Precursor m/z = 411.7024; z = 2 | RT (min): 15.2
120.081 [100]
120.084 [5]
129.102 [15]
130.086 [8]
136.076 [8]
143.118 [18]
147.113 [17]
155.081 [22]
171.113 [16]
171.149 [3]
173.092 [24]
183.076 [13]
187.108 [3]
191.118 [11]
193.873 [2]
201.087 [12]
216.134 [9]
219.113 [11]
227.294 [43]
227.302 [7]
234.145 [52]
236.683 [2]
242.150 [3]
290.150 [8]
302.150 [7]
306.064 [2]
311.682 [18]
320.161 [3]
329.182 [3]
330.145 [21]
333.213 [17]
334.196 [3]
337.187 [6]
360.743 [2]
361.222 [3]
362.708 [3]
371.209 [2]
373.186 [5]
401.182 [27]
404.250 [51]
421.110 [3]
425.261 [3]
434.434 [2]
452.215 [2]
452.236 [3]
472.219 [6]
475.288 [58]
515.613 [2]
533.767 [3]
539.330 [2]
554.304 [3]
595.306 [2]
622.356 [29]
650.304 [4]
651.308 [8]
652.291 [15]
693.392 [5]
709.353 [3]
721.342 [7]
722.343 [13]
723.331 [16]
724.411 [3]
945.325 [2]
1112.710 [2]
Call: VAAEDW[+3.9949]K (40%); else something unlisted (60%)
Precursor neutral mass: 821.390 Da
Peak annotations: 129.102: y(1)-H2O; 130.086: y(1)-NH3; 143.118: a(2); 147.113: y(1); 171.113: b(2); 242.150: b(3); 320.161: y(2)-NH3; 337.187: y(2); 452.215: y(3); 652.291: y(5); 723.331: y(6)

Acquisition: Species of origin: Homo sapiens. Proteins were digested with trypsin. Instrument used: Orbitrap Exploris 480. Fragmentation used: HCD.